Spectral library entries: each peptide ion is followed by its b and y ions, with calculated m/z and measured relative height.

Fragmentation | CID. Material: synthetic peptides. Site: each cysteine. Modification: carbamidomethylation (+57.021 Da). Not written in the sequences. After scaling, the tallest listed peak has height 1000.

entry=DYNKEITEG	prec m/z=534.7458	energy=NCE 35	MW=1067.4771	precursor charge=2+
{205.0819, 117} y2
{279.0975, 195} b2
{306.1296, 428} y3
{393.1405, 52} b3
{419.2137, 91} y4
{432.7085, 104} b7²⁺
{477.2324, 91} y8²⁺
{497.2298, 948} b8²⁺
{521.2354, 91} b4
{548.2562, 117} y5
{650.2780, 104} b5
{676.3512, 143} y6
{763.3621, 1000} b6
{790.3941, 571} y7
{864.4098, 636} b7
END

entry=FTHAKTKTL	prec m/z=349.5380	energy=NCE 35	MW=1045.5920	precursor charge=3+
{132.1019, 20} y1
{231.6497, 20} y4²⁺
{233.1496, 40} y2
{249.1234, 60} b2
{293.1608, 50} b5²⁺
{295.6972, 20} y5²⁺
{331.2158, 90} y6²⁺
{343.6847, 1000} b6²⁺
{386.1823, 20} b3
{399.7452, 280} y7²⁺
{407.7321, 100} b7²⁺
{450.2691, 650} y8²⁺
{457.2194, 20} b4
{458.2560, 120} b8²⁺
{462.2922, 40} y4
{661.4243, 20} y6
END

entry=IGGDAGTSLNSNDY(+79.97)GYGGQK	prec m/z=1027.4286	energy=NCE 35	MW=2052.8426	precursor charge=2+
{332.1928, 20} y3
{343.1612, 50} b4
{389.2143, 190} y4
{414.1983, 40} b5
{471.2198, 20} b6
{552.2776, 100} y5
{572.2675, 50} b7
{609.2991, 310} y6
{641.7404, 140} y11²⁺
{659.2995, 50} b8
{698.2825, 20} y12²⁺
{741.7985, 20} y13²⁺
{772.3835, 150} b9
{792.3223, 30} y14²⁺
{820.8331, 50} y15²⁺
{852.3287, 430} y7
{856.3516, 400} y16²⁺
{886.4265, 170} b10
{913.8651, 70} y17²⁺
{942.3758, 200} y18²⁺
{967.3557, 280} y8
{970.8865, 110} y19²⁺
{973.4585, 80} b11
{1081.3987, 260} y9
{1087.5015, 50} b12
{1168.4307, 730} y10
{1202.5284, 220} b13
{1282.4736, 1000} y11
{1395.5576, 340} y12
{1445.5581, 100} b14
{1482.5897, 640} y13
{1502.5795, 40} b15
{1583.6373, 170} y14
{1640.6588, 310} y15
{1665.6428, 80} b16
{1711.6959, 60} y16
{1722.6643, 30} b17
{1779.6858, 20} b18
{1907.7444, 50} b19
END

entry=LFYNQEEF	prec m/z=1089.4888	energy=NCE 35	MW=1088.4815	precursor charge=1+
{424.1714, 20} y3
{538.2660, 50} b4
{552.2300, 80} y4
{666.2729, 420} y5
{795.3672, 460} b6
{829.3363, 350} y6
{924.4098, 1000} b7
{976.4047, 40} y7
END

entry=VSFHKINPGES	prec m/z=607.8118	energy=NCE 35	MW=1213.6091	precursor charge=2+
{235.0925, 20} y2
{389.1667, 330} y4
{441.2274, 130} y8²⁺
{462.2585, 70} b8²⁺
{471.2350, 60} b4
{490.7693, 80} b9²⁺
{503.2096, 100} y5
{514.7616, 340} y9²⁺
{555.2905, 1000} b10²⁺
{558.2776, 210} y10²⁺
{599.3300, 110} b5
{712.4141, 110} b6
{744.3887, 170} y7
{826.4570, 390} b7
{881.4476, 130} y8
{923.5098, 20} b8
{980.5312, 30} b9
{1028.5160, 30} y9
END

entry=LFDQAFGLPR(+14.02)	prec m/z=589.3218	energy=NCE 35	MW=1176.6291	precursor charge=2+
{189.1346, 100} y1
{261.1598, 220} b2
{286.1874, 940} y2
{302.1843, 40} y5²⁺
{376.1867, 170} b3
{399.2714, 250} y3
{401.7321, 10} y7²⁺
{456.2929, 1000} y4
{459.2456, 180} y8²⁺
{504.2453, 270} b4
{532.7798, 540} y9²⁺
{575.2824, 820} b5
{603.3613, 1000} y5
{674.3984, 490} y6
{722.3508, 500} b6
{779.3723, 150} b7
{802.4570, 240} y7
{892.4564, 810} b8
{917.4839, 710} y8
{989.5091, 40} b9
{1064.5524, 30} y9
END

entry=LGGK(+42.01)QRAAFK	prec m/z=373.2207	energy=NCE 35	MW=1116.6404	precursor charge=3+
{171.1128, 30} b2
{360.7112, 20} y6²⁺
{412.7405, 10} b8²⁺
{474.2747, 340} y8²⁺
{486.2747, 10} b9²⁺
{502.7854, 1000} y9²⁺
END

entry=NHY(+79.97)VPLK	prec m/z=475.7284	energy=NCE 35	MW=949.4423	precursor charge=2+
{147.1128, 90} y1
{252.1091, 470} b2
{260.1969, 10} y2
{346.1336, 30} b5²⁺
{357.2496, 140} y3
{418.7069, 600} y6²⁺
{456.3181, 120} y4
{495.1388, 90} b3
{594.2072, 150} b4
{691.2599, 30} b5
{699.3477, 1000} y5
{804.3440, 380} b6
{836.4066, 10} y6
END

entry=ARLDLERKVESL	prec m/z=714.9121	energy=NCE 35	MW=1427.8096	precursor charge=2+
{228.1455, 62} b2
{341.2296, 46} b3
{456.2565, 892} b4
{487.2875, 46} y8²⁺
{491.7932, 169} b8²⁺
{541.3275, 92} b9²⁺
{544.8010, 31} y9²⁺
{569.3406, 92} b5
{575.3399, 138} y5
{601.3430, 77} y10²⁺
{605.8488, 785} b10²⁺
{649.3647, 600} b11²⁺
{679.3936, 92} y11²⁺
{698.3832, 1000} b6
{731.4410, 231} y6
{854.4843, 92} b7
{860.4836, 108} y7
{973.5677, 846} y8
{1088.5946, 62} y9
{1201.6787, 138} y10
END

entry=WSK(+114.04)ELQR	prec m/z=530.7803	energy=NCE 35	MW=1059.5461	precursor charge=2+
{175.1190, 270} y1
{273.1557, 20} y4²⁺
{274.1186, 190} b2
{303.1775, 470} y2
{394.2247, 610} y5²⁺
{416.2616, 560} y3
{437.7407, 370} y6²⁺
{443.7245, 90} b6²⁺
{516.2565, 340} b3
{545.3042, 1000} y4
{645.2991, 160} b4
{758.3832, 140} b5
{787.4421, 770} y5
{874.4741, 370} y6
{886.4418, 350} b6
END

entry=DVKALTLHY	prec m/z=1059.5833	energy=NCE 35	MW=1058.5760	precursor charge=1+
{319.1401, 20} y2
{414.2347, 40} b4
{432.2242, 20} y3
{527.3188, 240} b5
{533.2719, 100} y4
{628.3665, 80} b6
{646.3559, 100} y5
{717.3930, 140} y6
{741.4505, 320} b7
{845.4880, 80} y7
{878.5094, 1000} b8
{944.5564, 250} y8
END

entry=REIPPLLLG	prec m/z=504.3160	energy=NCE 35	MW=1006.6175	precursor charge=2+
{189.1234, 50} y2
{302.2074, 10} y3
{399.2350, 30} b3
{410.2580, 180} b7²⁺
{466.8000, 1000} b8²⁺
{609.3970, 30} y6
{706.4246, 50} b6
{819.5087, 220} b7
END

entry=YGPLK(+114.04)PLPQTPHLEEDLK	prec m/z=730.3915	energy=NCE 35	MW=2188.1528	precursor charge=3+
{260.1969, 227} y2
{318.1448, 21} b3
{373.7002, 10} y6²⁺
{375.2238, 41} y3
{431.2289, 41} b4
{442.2296, 52} y7²⁺
{490.7560, 124} y8²⁺
{504.2664, 52} y4
{541.2798, 31} y9²⁺
{554.8111, 21} b9²⁺
{605.3350, 72} b10²⁺
{633.3090, 52} y5
{653.8355, 557} y11²⁺
{673.3668, 897} b5
{710.3776, 52} y12²⁺
{722.3908, 72} b12²⁺
{746.3931, 62} y6
{758.9039, 742} y13²⁺
{770.4196, 31} b6
{778.9328, 41} b13²⁺
{843.4541, 41} b14²⁺
{879.9729, 216} y14²⁺
{883.4520, 175} y7
{907.9754, 62} b15²⁺
{936.5149, 41} y15²⁺
{965.4889, 1000} b16²⁺
{980.5048, 247} y8
{985.0413, 31} y16²⁺
{1013.5520, 41} y17²⁺
{1022.0309, 82} b17²⁺
{1081.5524, 72} y9
{1108.6150, 10} b9
{1209.6626, 52} b10
{1306.7155, 31} b11
END